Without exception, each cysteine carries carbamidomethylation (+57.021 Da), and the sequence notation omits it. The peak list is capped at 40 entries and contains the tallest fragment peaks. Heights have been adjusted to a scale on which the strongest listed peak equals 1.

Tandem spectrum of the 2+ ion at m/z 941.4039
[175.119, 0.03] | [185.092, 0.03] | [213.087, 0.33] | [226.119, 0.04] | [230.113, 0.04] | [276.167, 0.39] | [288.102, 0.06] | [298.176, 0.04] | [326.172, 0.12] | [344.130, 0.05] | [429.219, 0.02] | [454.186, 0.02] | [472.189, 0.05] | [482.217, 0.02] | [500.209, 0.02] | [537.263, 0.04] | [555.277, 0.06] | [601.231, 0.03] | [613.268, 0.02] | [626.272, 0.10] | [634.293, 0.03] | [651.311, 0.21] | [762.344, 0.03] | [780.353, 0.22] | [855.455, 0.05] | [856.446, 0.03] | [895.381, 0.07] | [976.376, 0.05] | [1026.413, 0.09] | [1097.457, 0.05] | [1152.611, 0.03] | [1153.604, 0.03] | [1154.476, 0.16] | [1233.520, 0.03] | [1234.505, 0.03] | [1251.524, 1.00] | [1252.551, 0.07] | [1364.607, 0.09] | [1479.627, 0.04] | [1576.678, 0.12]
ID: SSMPDLPGAMDEPYDTR
P(correct): 99%
Next best: -
Modifications: none | Molecular formula: C78H120N20O30S2 | Bonds covered: 12 of 16 | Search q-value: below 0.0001 | Species: Mus musculus | Residues whose order the peaks leave open: S1-M3, P13-D15
Explained peaks:
- 175.119: y1
- 276.167: y2
- 651.311: y5
- 780.353: y6
- 895.381: y7
- 1026.413: y8
- 1097.457: y9
- 1154.476: y10
- 1251.524: y11
- 626.272: y11++
- 1364.607: y12
- 1479.627: y13
- 1576.678: y14
- 762.344: y6-H2O
- 1233.520: y11-H2O
- 1234.505: y11-NH3
- 288.102: b3-H2O
- 613.268: b6-H2O
- 185.092: PD-CO internal
- 213.087: PD internal
- 226.119: PGA internal
- 326.172: PDL internal
- 344.130: MPD internal
- 472.189: PGAMD internal
- 601.231: PGAMDE internal

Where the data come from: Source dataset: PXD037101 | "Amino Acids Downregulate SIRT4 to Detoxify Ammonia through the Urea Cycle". Taxon: Mus musculus. The peptides come from proteins digested with trypsin. For these measurements the instrument was Orbitrap Fusion Lumos and fragmentation was done by HCD.